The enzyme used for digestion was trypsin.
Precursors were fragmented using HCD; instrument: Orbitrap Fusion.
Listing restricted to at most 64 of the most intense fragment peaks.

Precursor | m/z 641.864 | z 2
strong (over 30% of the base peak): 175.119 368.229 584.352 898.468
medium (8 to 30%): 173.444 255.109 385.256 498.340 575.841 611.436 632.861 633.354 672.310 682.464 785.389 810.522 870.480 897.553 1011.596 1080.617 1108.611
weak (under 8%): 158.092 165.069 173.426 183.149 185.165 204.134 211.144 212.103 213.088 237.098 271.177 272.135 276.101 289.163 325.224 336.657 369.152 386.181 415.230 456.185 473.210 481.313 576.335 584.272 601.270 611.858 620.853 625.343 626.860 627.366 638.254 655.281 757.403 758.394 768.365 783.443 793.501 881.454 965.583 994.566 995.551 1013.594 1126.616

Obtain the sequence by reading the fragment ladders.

Neutral mass 1281.713 Da (precursor m/z 641.864, 2+).

Start at 19.018 (water plus a proton) and follow the y series from the C-terminus:
y1 175.119: +156.101 = R
y3 385.256: +210.137 = a gap that may be L/I + P (this step gives no order)
y4 498.340: +113.084 = L/I
y6 682.464: +184.124 = a gap that may be A + L/I (this step gives no order)
y7 810.522: +128.058 = Q
y8 897.553: +87.031 = S
y9 1011.596: +114.043 = N
From the final y ion to the whole peptide (MH+): 271.12 = a gap that may be D + R (this step gives no order)

b series, N-terminal end first, starting from the mass of a proton (1.007):
b2 272.135: +271.128 = a gap that may be D + R (this step gives no order)
b3 386.181: +114.046 = N
b4 473.210: +87.029 = S
b5 601.270: +128.060 = Q
b6 672.310: +71.040 = A
b7 785.389: +113.079 = L/I
b8 898.468: +113.079 = L/I
b10 1108.611: +210.143 = a gap that may be L/I + P (this step gives no order)
Gap from the last b ion to MH+ - H2O: 156.10 = R

Combined: [271.128]NSQALL[210.143]R. These steps give only the mass of each gap. L = Leu or Ile.

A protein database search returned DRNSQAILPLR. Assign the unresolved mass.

Gap 271.128 -> DR (271.128)
Gap 210.143 -> PL (210.137)
The whole peptide comes to 1281.715 Da, against 1281.713 measured.

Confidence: 99%
Ions assigned:
  158.092 y1-NH3
  175.119 y1
  183.149 internal LP-CO
  211.144 internal LP
  255.109 b2-NH3
  271.177 y2-NH3
  272.135 b2
  336.657 b6++
  368.229 y3-NH3
  369.152 b3-NH3
  385.256 y3
  386.181 b3
  456.185 b4-NH3
  473.210 b4
  481.313 y4-NH3
  498.340 y4
  575.841 y10-NH3++
  584.352 y10++
  601.270 b5
  632.861 precursor-H2O++
  633.354 precursor-NH3++
  655.281 b6-NH3
  672.310 b6
  682.464 y6
  768.365 b7-NH3
  785.389 b7
  793.501 y7-NH3
  810.522 y7
  870.480 a8
  881.454 b8-NH3
  897.553 y8
  898.468 b8
  994.566 y9-NH3
  1011.596 y9
  1080.617 a10
  1108.611 b10